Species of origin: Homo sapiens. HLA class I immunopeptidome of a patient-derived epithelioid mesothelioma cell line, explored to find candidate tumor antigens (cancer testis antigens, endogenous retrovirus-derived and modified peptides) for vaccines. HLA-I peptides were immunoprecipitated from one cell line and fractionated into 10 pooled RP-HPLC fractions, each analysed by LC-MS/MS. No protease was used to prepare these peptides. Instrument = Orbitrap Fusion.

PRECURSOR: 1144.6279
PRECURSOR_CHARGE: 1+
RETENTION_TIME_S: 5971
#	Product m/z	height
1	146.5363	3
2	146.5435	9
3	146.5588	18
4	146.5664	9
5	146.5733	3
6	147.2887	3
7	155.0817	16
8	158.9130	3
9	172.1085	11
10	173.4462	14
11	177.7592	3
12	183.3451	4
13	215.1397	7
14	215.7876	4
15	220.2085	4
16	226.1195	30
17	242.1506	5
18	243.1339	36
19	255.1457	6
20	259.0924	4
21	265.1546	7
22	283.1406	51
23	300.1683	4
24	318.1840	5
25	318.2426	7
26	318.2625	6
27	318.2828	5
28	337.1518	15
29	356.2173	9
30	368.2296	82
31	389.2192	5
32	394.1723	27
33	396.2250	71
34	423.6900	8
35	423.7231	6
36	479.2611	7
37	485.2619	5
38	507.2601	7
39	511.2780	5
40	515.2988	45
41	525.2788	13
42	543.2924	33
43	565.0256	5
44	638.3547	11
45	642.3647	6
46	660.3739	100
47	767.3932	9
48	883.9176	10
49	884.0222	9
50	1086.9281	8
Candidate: LELEPGAGLFV (confidence 98%)
PTMs: none; Chemical formula: C54H85N11O16; Theoretical neutral mass: 1143.6176 Da; Precursor mass error: +2.7 ppm; Explained intensity: 48%; Bond coverage: 5 of 10; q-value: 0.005; Protein's organism: Homo sapiens; Stretches of unproven order: L1-E2, P5-G8, F10-V11
Matched peaks: 215.1397: a2, 226.1195: internal-PGA, 242.1506: internal-AGL, 243.1339: b2, 265.1546: y2, 283.1406: internal-PGAG, 318.1840: internal-GLF, 356.2173: b3, 389.2192: internal-AGLF, 396.2250: internal-PGAGL, 485.2619: b4, 543.2924: internal-PGAGLF, 660.3739: y7, 767.3932: b8